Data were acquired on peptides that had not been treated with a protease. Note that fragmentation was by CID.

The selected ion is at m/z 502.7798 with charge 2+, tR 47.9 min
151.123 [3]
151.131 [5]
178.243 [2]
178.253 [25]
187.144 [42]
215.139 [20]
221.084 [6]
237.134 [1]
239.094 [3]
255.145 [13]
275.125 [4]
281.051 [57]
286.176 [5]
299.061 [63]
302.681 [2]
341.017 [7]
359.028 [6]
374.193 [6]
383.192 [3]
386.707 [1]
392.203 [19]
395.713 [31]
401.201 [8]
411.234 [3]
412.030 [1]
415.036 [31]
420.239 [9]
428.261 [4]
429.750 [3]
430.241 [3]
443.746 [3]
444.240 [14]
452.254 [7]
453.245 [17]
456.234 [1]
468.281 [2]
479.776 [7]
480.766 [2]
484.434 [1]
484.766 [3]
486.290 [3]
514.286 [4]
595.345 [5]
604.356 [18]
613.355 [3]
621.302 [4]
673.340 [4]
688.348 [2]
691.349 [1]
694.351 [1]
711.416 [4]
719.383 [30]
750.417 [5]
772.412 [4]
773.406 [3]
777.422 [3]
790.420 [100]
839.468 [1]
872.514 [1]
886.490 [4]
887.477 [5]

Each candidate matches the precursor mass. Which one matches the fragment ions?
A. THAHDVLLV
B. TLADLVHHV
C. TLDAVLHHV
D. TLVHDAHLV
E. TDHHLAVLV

B, peptide TLADLVHHV.

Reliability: confident, 99%
Ion assignments: 187.144 (a2+); 215.139 (b2+); 237.134 (y2-H2O+); 255.145 (y2+); 275.125 (int HH); 286.176 (b3+); 302.681 (y5++); 374.193 (y3-H2O+); 383.192 (b4-H2O+); 386.707 (y7-H2O++); 392.203 (y3+); 395.713 (y7++); 401.201 (b4+); 444.240 (b8++); 452.254 (y8++); 486.290 (a5+); 514.286 (b5+); 595.345 (b6-H2O+); 604.356 (y5+); 613.355 (b6+); 719.383 (y6+); 750.417 (b7+); 772.412 (y7-H2O+); 790.420 (y7+); 887.477 (b8+)